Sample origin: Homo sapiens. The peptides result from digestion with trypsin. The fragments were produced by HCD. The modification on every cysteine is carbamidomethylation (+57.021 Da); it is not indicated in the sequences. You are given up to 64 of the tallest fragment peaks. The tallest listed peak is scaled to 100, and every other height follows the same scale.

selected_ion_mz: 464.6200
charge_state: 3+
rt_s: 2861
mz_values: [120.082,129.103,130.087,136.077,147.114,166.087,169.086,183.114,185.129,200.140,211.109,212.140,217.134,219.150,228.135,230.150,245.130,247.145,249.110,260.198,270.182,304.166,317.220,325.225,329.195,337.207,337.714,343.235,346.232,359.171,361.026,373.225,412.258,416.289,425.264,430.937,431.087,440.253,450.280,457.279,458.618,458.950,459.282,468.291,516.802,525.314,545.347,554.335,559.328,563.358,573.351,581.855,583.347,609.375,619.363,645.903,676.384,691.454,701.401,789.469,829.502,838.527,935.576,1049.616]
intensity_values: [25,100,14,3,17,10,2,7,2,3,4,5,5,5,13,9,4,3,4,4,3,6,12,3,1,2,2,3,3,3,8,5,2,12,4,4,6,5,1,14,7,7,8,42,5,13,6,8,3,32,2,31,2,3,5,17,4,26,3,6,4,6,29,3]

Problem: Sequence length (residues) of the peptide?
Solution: Peptide length = 12 residues.

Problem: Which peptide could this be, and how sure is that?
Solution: TKLNPFKFVGLK [high]

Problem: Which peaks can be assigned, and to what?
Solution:
y1: 147.114
y2: 260.198
y3: 317.220
y4: 416.289
y5: 563.358
y6: 691.454
y6++: 346.232
y7: 838.527
y8: 935.576
y8++: 468.291
y9: 1049.616
y9++: 525.314
y10++: 581.855
y11++: 645.903
y11+++: 430.937
b2: 230.150
b3: 343.235
b4: 457.279
b5: 554.335
b6: 701.401
b7: 829.502
y1-H2O: 129.103
y1-NH3: 130.087
y6-NH3++: 337.714
y9-NH3++: 516.802
b2-H2O: 212.140
b3-H2O: 325.225
b4-NH3: 440.253
p-H2O+++: 458.618
p-NH3+++: 458.950
int LN-CO: 200.140
int PF-CO: 217.134
int FV-CO: 219.150
int LN: 228.135
int PF: 245.130
int FV: 247.145
int VGL: 270.182
int FVG: 304.166
int NPF: 359.171
int PFK: 373.225
int PFKFV: 619.363
int PFKFVG: 676.384
immonium F: 120.082
p-NH3+++ M+1: 459.282